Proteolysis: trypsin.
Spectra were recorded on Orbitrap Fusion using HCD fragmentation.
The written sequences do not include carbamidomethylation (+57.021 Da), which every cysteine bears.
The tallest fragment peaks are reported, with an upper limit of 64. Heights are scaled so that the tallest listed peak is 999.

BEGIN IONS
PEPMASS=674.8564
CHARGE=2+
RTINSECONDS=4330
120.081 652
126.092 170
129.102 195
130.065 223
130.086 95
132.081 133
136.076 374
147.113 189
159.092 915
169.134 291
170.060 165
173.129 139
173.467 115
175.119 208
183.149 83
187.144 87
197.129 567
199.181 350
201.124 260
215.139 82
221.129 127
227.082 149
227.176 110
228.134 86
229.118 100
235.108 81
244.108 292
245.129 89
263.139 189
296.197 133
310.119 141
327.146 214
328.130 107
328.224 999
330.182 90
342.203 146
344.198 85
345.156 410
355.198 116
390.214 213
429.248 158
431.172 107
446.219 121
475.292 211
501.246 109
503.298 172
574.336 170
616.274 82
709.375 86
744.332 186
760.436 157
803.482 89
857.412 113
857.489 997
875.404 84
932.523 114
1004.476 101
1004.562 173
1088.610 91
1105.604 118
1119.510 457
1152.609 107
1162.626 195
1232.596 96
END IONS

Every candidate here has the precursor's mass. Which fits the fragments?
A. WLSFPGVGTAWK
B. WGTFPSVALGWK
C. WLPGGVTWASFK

B; WGTFPSVALGWK.

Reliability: 99%
Annotation:
- y1, 147.113
- y3, 390.214
- y4, 503.298
- y5, 574.336
- y7, 760.436
- y8, 857.489
- y8++, 429.248
- y9, 1004.562
- y10, 1105.604
- y11, 1162.626
- b2, 244.108
- b3, 345.156
- y1-H2O, 129.102
- y1-NH3, 130.086
- b3-H2O, 327.146
- internal PSVA, 355.198
- imm(F), 120.081
- imm(W), 159.092